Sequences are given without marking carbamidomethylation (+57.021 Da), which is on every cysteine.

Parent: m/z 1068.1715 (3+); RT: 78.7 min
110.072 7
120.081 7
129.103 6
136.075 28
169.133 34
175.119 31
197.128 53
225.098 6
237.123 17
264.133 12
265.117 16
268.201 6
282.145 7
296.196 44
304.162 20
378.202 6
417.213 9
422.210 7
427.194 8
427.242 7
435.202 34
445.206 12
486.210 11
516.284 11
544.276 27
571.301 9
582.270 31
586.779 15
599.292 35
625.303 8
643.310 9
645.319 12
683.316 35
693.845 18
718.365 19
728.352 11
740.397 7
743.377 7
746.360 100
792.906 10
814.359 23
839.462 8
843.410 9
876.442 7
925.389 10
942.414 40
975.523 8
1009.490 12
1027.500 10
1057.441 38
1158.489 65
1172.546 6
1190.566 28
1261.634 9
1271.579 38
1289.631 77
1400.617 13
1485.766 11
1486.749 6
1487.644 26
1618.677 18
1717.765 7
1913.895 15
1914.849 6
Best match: HSGGFIFPPSYVPVVMSELTDQMTFMER (secure)
Mods: none
Theoretical neutral mass: 3201.4974 Da
Explained intensity: 90%
Bond coverage: 23 of 27
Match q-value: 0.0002
Stretches of unproven order: H1-S2, G3-F5, P9-S10
Annotation: H immonium = 110.072, F immonium = 120.081, Y immonium = 136.075, internal-VP-CO = 169.133, y1+ = 175.119, internal-VP = 197.128, b2+ = 225.098, internal-PPS-H2O = 264.133, internal-PPS = 282.145, internal-VPV = 296.196, y2+ = 304.162, internal-VVMS = 417.213, b8++ = 422.210, y3+ = 435.202, internal-PPSY = 445.206, b5+ = 486.210, internal-PPSYV = 544.276, a6+ = 571.301, y4+ = 582.270, b11-H2O++ = 586.779, b6+ = 599.292, internal-PVVMSE = 643.310, b12++ = 645.319, y5+ = 683.316, b13++ = 693.845, a7+ = 718.365, b7-H2O+ = 728.352, b14++ = 743.377, b7+ = 746.360, b15++ = 792.906, y6+ = 814.359, b8+ = 843.410, y7-NH3+ = 925.389, y7+ = 942.414, b10-H2O+ = 1009.490, b10+ = 1027.500, y8+ = 1057.441, y9+ = 1158.489, b11-H2O+ = 1172.546, b11+ = 1190.566, a12+ = 1261.634, y10+ = 1271.579, b12+ = 1289.631, y11+ = 1400.617, b14+ = 1485.766, y12+ = 1487.644, y13+ = 1618.677, y14+ = 1717.765, y16+ = 1913.895

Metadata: Sampled organism(s): Homo sapiens. Cleavage enzyme: trypsin. The instrument was Q Exactive HF.